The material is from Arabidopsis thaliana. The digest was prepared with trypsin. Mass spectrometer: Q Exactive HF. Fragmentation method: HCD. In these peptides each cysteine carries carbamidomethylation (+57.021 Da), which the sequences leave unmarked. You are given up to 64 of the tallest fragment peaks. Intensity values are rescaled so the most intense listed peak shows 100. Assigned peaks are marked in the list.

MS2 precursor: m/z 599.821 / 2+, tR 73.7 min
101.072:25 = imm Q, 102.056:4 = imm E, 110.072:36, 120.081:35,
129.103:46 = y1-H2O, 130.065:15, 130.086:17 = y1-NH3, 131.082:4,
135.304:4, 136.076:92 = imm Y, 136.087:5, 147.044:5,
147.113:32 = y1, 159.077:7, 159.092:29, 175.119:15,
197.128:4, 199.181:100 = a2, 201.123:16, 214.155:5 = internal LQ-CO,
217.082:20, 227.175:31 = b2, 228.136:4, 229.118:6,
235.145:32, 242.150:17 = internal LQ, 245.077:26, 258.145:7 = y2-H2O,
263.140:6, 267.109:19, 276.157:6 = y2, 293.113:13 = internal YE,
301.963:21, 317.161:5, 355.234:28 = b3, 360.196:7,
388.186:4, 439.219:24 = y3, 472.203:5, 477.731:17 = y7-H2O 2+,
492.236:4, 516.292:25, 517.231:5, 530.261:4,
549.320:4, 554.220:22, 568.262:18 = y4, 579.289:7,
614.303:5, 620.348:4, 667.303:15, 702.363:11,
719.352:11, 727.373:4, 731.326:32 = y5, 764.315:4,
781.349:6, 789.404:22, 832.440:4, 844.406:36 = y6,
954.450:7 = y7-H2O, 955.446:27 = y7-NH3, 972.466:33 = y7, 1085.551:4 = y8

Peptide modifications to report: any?
No, none.

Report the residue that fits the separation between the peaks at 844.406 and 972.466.
The gap amounts to 128.060; the matching residue is glutamine (Q) at residue mass 128.059.

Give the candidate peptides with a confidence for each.
LLQLYEYEK (99%)

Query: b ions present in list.
b2 and b3.

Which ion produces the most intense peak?
The identity of the m/z 199.181 peak is a2: the first 2 residues (LL), charge 1+, minus CO.